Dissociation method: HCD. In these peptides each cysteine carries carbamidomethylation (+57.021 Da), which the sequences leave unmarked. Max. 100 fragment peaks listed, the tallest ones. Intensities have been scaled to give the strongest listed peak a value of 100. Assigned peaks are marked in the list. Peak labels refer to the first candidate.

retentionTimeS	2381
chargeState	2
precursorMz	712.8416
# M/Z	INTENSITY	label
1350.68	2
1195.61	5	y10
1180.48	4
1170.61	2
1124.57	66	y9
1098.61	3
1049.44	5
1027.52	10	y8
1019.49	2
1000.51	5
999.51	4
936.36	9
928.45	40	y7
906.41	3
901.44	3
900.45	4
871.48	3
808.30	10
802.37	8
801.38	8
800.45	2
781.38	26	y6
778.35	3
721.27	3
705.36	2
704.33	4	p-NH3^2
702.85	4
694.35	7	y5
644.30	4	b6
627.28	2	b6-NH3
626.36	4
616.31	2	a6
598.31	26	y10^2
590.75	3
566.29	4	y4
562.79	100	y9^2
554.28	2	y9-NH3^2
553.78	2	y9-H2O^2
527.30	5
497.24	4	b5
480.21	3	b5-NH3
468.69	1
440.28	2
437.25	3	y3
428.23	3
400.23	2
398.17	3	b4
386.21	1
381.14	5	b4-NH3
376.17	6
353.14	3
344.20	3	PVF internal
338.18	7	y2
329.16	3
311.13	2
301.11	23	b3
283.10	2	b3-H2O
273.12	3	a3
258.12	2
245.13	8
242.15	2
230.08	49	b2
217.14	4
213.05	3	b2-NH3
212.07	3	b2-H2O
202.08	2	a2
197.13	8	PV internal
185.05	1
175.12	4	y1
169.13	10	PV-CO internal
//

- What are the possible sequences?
  1. DNAPVFSQEVYR (99%)